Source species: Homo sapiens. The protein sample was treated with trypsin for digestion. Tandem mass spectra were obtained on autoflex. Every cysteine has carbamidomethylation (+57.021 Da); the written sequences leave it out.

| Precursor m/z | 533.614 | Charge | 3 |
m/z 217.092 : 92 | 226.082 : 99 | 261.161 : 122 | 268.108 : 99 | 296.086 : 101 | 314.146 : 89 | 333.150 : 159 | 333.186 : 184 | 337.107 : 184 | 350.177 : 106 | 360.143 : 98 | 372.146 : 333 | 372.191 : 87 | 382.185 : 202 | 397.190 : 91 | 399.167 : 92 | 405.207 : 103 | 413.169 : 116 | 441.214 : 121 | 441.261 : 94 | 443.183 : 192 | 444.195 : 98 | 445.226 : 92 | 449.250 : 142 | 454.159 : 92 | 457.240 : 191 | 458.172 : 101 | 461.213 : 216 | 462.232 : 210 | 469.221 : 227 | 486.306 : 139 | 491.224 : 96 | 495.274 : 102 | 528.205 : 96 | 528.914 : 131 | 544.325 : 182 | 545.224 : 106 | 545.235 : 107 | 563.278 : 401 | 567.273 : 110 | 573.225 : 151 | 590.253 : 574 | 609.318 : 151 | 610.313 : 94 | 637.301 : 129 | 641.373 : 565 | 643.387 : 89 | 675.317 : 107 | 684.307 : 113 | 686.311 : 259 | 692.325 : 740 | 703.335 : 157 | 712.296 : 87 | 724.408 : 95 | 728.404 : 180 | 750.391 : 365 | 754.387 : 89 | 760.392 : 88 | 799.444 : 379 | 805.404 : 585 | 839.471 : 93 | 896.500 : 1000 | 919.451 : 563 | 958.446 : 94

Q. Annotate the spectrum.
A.
y4 544.325
y5 +P 641.373
y6 +S 728.404
y7 +A 799.444
y8 +P 896.500
b3 +FAN 333.150
b4 +Q 461.213
b5 +E 590.253
b6 +I 703.335
b9 +PAS 958.446
b4-NH3 444.195
b5-NH3 573.225
b6-NH3 686.311
internal ANQ 314.146
internal NQE 372.146
internal PFH 382.185
internal ANQE 443.183
internal PASPFH 637.301

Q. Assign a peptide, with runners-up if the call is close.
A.
#1 FANQEIPASPFHIK (prob. 0.99)